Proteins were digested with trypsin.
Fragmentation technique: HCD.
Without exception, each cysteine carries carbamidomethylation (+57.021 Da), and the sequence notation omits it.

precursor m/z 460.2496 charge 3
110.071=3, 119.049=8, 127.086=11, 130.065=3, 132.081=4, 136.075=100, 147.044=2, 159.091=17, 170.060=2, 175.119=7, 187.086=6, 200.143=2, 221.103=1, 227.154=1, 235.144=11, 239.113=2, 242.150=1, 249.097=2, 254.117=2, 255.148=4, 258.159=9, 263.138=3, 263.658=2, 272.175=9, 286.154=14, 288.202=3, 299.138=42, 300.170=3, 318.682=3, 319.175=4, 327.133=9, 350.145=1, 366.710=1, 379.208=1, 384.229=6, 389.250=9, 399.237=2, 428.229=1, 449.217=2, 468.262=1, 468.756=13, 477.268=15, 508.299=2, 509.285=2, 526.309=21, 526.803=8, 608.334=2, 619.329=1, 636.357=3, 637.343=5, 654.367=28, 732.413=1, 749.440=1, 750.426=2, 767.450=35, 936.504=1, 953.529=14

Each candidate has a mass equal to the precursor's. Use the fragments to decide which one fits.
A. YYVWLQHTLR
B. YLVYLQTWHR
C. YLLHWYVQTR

Answer A: YYVWLQHTLR.

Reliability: near certain, 99%
Fragment annotation: immonium H at 110.071, immonium Y at 136.075, immonium W at 159.091, y_1 at 175.119, HT-H2O internal at 221.103, YV-CO internal at 235.144, HT internal at 239.113, LQ internal at 242.150, VW-CO internal at 258.159, YV internal at 263.138, y_4++ at 263.658, WL-CO internal at 272.175, VW internal at 286.154, y_2 at 288.202, a_2 at 299.138, WL internal at 300.170, y_5-H2O++ at 318.682, y_5-NH3++ at 319.175, b_2 at 327.133, LQH internal at 379.208, y_6++ at 384.229, y_3 at 389.250, VWL internal at 399.237, WLQ internal at 428.229, YVW internal at 449.217, y_7-H2O++ at 468.262, y_7-NH3++ at 468.756, y_7++ at 477.268, y_4-H2O at 508.299, y_4-NH3 at 509.285, y_4 at 526.309, y_8++ at 526.803, y_9++ at 608.334, y_5-H2O at 636.357, y_5-NH3 at 637.343, y_5 at 654.367, y_6-H2O at 749.440, y_6-NH3 at 750.426, y_6 at 767.450, y_7-NH3 at 936.504, y_7 at 953.529